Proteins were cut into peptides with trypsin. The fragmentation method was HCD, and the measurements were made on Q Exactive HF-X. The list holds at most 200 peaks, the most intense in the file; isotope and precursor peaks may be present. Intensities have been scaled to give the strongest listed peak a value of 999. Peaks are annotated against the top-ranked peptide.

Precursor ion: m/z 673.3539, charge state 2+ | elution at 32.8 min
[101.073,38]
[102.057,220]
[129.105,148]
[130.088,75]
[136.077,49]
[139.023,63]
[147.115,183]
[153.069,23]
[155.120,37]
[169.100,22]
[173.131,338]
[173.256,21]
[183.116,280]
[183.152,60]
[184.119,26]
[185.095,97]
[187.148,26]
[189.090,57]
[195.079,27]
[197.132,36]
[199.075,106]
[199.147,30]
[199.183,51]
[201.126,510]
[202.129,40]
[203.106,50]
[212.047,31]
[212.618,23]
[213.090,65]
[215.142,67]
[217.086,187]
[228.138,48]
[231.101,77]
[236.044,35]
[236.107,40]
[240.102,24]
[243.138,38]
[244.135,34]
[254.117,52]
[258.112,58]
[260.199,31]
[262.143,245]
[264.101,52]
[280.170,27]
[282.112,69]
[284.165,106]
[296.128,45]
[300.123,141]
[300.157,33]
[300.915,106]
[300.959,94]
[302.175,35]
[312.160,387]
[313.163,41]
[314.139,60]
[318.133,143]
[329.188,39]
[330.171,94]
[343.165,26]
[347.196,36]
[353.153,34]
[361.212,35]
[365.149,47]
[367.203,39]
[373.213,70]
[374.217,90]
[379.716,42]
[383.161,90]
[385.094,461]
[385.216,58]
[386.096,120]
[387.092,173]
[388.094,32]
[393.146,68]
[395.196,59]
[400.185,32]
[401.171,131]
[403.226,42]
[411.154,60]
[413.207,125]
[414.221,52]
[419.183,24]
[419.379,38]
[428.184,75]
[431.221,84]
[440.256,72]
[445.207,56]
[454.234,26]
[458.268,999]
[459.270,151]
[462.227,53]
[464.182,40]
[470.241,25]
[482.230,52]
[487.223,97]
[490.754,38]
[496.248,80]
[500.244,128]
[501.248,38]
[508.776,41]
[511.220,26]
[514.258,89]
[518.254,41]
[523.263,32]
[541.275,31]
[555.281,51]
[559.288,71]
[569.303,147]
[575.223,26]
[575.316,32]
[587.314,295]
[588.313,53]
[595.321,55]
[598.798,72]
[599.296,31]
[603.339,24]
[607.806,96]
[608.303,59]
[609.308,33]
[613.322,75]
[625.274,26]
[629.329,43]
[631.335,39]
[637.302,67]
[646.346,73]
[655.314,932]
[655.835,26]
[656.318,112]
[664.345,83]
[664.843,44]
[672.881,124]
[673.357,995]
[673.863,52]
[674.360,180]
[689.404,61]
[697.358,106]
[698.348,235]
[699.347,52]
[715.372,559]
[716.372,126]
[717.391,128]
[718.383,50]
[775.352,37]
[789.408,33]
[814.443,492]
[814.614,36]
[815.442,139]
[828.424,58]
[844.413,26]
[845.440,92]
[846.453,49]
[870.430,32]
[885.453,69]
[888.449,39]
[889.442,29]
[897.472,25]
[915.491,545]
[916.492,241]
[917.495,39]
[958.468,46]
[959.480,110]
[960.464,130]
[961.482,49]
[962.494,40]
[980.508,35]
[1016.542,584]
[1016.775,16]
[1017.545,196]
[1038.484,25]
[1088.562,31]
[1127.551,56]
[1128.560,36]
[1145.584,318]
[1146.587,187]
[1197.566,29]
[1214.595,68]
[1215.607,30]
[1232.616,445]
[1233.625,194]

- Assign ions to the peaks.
  y1+ +K (147.115), y2+ +D (262.143), y3+ +V (361.212), y4+ +P (458.268), y5+ +E (587.314), y6+ +Q (715.372), y7+ +V (814.443), y8+ +T (915.491), y9+ +T (1016.542), y9++ (508.776), y10+ +E (1145.584), y11+ +S (1232.616), b2+ +IS (201.126), b3+ +E (330.171), b4+ +T (431.221), b6+ +TV (631.335), b8+ +QE (888.449), y1-H2O+ (129.105), y1-NH3+ (130.088), y2-H2O+ (244.135), y4-H2O+ (440.256), y5-H2O+ (569.303), y6-H2O+ (697.358), y6-NH3+ (698.348), y11-H2O++ (607.806), b2-H2O+ (183.116), b3-H2O+ (312.160), b4-H2O+ (413.207), b5-H2O+ (514.258), b6-H2O+ (613.322), b8-H2O+ (870.430), a2+ (173.131), a3+ (302.175), a4+ (403.226), a6+ (603.339), precursor-H2O++ (664.345), precursor++ (673.357), int(TT-H2O) (185.095), int(SE-CO) (189.090), int(PV) (197.132), int(SE-H2O) (199.075), int(TT) (203.106), int(ET-H2O) (213.090), int(SE) (217.086), int(VQ) (228.138), int(ET) (231.101), int(QE-H2O) (240.102), int(QE) (258.112), int(SET-H2O) (300.123), int(SET) (318.133), int(TVQ) (329.188), int(SETT) (419.183), int(VQEP) (454.234), Q immonium (101.073), E immonium (102.057), b2-H2O+ iso1 (184.119), b2+ iso1 (202.129), b3-H2O+ iso1 (313.163), y4+ iso1 (459.270), y5+ iso1 (588.313), y11-H2O++ iso1 (608.303), precursor-H2O++ iso1 (664.843), precursor++ iso1 (673.863), y6-NH3+ iso1 (699.347), y6+ iso1 (716.372), y7+ iso1 (815.442), y8+ iso1 (916.492), y8+ iso2 (917.495), y9+ iso1 (1017.545), y10+ iso1 (1146.587), y11+ iso1 (1233.625)

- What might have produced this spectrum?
  1. ISETTVQEPVDK [99%]

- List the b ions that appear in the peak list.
  b2, b3, b4, b6 and b8.

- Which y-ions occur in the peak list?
  y1, y2, y3, y4, y5, y6, y7, y8, y9, y10 and y11.